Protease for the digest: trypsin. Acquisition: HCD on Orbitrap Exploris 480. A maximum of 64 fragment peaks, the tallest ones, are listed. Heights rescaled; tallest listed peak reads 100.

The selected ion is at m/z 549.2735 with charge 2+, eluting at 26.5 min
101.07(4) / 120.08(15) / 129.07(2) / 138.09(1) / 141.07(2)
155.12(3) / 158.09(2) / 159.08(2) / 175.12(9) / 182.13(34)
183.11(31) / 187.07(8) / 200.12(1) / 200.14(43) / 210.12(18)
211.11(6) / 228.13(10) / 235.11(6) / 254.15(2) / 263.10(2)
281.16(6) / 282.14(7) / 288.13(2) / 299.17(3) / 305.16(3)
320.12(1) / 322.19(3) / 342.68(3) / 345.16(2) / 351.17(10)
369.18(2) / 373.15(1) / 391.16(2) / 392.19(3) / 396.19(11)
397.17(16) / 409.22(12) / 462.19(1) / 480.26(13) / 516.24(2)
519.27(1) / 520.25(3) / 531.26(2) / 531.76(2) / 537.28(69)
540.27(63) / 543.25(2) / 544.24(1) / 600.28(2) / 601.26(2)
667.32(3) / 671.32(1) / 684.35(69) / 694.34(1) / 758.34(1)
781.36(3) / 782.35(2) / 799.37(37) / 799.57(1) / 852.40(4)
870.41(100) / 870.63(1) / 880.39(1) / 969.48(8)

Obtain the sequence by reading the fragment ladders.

The precursor ion at m/z 549.2735 carries charge 2+, so its neutral mass is 1096.532 Da.

y series, C-terminal residue first, counted from water plus a proton (19.018):
y1 175.12: +156.10 = R
y2 322.19: +147.07 = F
y3 409.22: +87.03 = S
y4 480.26: +71.04 = A
y5 537.28: +57.02 = G
y6 684.35: +147.07 = F
y7 799.37: +115.02 = D
y8 870.41: +71.04 = A
y9 969.48: +99.07 = V
Interval from the last y ion to the full peptide (MH+): 128.06 = Q

Stepping through the b ions from the N-terminus, beginning from a proton (1.007):
b2 228.13: +227.12 = possibly A + R, or L/I + N, or Q + V
b3 299.17: +71.04 = A

The spectrum is assigned to QVADFGASFR, calculated mass 1096.530 Da.

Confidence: 99%
Fragment annotation: 101.07 is a1 | 120.08 is imm(F) | 129.07 is int(GA) | 141.07 is int(AS-H2O) | 158.09 is y1-NH3 | 159.08 is int(AS) | 175.12 is y1 | 187.07 is int(AD) | 200.14 is a2 | 210.12 is b2-H2O | 211.11 is b2-NH3 | 228.13 is b2 | 235.11 is int(SF) | 263.10 is int(DF) | 281.16 is b3-H2O | 282.14 is b3-NH3 | 299.17 is b3 | 305.16 is y2-NH3 | 320.12 is int(DFG) | 322.19 is y2 | 342.68 is y6^2+ | 391.16 is int(ADFG) | 392.19 is y3-NH3 | 396.19 is b4-H2O | 397.17 is b4-NH3 | 409.22 is y3 | 480.26 is y4 | 519.27 is y5-H2O | 520.25 is y5-NH3 | 537.28 is y5 | 540.27 is parent-H2O^2+ | 543.25 is b5-H2O | 544.24 is b5-NH3 | 600.28 is b6-H2O | 601.26 is b6-NH3 | 667.32 is y6-NH3 | 671.32 is b7-H2O | 684.35 is y6 | 758.34 is b8-H2O | 781.36 is y7-H2O | 782.35 is y7-NH3 | 799.37 is y7 | 852.40 is y8-H2O | 870.41 is y8 | 969.48 is y9